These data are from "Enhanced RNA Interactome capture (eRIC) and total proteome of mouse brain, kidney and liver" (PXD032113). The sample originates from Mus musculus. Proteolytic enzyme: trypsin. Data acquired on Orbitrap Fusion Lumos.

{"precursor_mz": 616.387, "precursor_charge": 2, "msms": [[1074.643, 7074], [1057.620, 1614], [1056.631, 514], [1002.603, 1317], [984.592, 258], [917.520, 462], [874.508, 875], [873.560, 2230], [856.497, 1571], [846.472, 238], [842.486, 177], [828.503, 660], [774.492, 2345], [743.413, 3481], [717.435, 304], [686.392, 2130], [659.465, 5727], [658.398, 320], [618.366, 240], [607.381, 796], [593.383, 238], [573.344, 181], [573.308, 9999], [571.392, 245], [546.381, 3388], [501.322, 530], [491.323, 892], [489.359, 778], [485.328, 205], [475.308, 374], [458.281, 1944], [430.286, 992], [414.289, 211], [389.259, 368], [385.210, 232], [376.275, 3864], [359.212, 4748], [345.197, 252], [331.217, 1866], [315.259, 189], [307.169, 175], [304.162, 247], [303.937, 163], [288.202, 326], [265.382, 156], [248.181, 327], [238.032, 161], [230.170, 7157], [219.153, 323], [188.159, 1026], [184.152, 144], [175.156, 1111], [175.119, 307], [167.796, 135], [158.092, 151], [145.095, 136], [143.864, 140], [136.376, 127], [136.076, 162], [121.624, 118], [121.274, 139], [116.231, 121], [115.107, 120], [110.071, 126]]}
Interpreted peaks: 376.275 = y(1) +K[TMT6plex] | 489.359 = y(2) +L | 546.381 = y(3) +G | 659.465 = y(4) +L | 774.492 = y(5) +D | 873.560 = y(6) +V | 359.212 = b(1) +[TMT6plex]-E | 458.281 = b(2) +V | 573.308 = b(3) +D | 686.392 = b(4) +L | 743.413 = b(5) +G | 856.497 = b(6) +L | 331.217 = a(1) | 430.286 = a(2) | 658.398 = a(4) | 828.503 = a(6) | 607.381 = prec-H2O++ | 385.210 = internal-VDLG | 230.170 = tag ion
ID: [TMT6plex]-EVDLGLK[TMT6plex]
P(correct): 0.99
Other possibilities: nothing close
Share of listed intensity explained: 70%
Backbone bonds with an ion: 6 of 6
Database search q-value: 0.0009
Protein match: Low-density lipoprotein receptor-related protein 2 (Lrp2, A2ARV4)
Location: 4135-4141
Organism: Mus musculus
Precursor neutral mass: 1230.759 Da
Order not shown by the fragments: none